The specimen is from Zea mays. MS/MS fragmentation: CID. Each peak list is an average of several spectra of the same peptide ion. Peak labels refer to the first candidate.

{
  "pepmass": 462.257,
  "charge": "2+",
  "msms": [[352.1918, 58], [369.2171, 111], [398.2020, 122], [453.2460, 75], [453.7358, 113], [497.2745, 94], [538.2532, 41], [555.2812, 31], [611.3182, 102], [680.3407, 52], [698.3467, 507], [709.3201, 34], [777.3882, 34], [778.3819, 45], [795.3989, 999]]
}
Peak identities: y3-NH3 352.1918, y3 369.2171, y7++ 398.2020, prec-H2O++ 453.2460, prec-NH3++ 453.7358, y4 497.2745, b5-NH3 538.2532, b5 555.2812, y5 611.3182, y6-H2O 680.3407, y6 698.3467, y7-H2O 777.3882, y7 795.3989
Sequences that fit:
  KPSNQPPR	0.99
Modified residues: none
Theoretical neutral mass: 922.4985 Da
Bonds covered: 5 of 7